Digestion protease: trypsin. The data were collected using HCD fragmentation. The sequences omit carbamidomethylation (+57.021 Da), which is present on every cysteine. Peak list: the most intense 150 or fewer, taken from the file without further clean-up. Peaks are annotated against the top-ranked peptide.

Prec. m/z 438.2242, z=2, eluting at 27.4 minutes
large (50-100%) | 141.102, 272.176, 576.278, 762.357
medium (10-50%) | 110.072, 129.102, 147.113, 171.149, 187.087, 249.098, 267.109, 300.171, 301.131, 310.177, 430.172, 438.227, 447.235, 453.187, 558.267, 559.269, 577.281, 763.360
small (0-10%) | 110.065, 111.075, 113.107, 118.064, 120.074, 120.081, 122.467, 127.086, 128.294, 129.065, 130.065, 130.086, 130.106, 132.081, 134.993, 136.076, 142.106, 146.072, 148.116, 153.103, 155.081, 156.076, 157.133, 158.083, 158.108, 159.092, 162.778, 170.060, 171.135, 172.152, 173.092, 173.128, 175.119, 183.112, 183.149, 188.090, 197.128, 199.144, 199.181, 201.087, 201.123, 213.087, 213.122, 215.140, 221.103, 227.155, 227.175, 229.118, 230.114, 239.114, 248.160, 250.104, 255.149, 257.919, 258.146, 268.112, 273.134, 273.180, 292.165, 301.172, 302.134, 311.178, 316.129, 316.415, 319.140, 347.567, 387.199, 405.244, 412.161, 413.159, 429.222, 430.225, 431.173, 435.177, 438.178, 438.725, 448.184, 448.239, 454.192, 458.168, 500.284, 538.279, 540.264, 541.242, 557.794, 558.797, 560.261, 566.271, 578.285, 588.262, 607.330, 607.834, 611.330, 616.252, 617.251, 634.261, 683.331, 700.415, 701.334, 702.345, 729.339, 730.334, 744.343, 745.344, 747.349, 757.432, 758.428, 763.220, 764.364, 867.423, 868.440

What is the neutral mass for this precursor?
First m/z − 1.00728, then × 2: 874.434 Da.

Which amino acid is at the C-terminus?
K, lysine.

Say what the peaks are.
m/z 110.072: immonium H
m/z 111.075: immonium H M+1
m/z 129.102: y1-H2O
m/z 130.086: y1-NH3
m/z 130.106: y1-H2O M+1
m/z 136.076: immonium Y
m/z 147.113: y1
m/z 148.116: y1 M+1
m/z 159.092: immonium W
m/z 239.114: internal-Q(+0.98)H-CO
m/z 267.109: internal-Q(+0.98)H
m/z 268.112: internal-Q(+0.98)H M+1
m/z 272.176: a2
m/z 273.134: internal-HY-CO
m/z 273.180: a2 M+1
m/z 292.165: y2-H2O
m/z 300.171: b2
m/z 301.131: internal-HY
m/z 301.172: b2 M+1
m/z 302.134: internal-HY M+1
m/z 310.177: y2
m/z 311.178: y2 M+1
m/z 316.129: internal-WQ(+0.98)
m/z 429.222: y3-H2O
m/z 430.172: internal-Q(+0.98)HY
m/z 430.225: y3-H2O M+1
m/z 431.173: internal-Q(+0.98)HY M+1
m/z 438.227: precursor 2+
m/z 438.725: precursor 2+ M+1
m/z 447.235: y3
m/z 448.239: y3 M+1
m/z 453.187: internal-WQ(+0.98)H
m/z 454.192: internal-WQ(+0.98)H M+1
m/z 538.279: a4
m/z 558.267: y4-H2O
m/z 559.269: y4-H2O M+1
m/z 566.271: b4
m/z 576.278: y4
m/z 577.281: y4 M+1
m/z 578.285: y4 M+2
m/z 616.252: internal-WQ(+0.98)HY
m/z 617.251: internal-WQ(+0.98)HY M+1
m/z 729.339: b5
m/z 762.357: y5
m/z 763.360: y5 M+1
m/z 764.364: y5 M+2

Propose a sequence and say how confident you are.
LWQ(+0.98)HYK
Est. probability: 99%
Other contenders: n/a

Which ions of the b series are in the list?
b2, b4 and b5.

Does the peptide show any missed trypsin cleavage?
None present.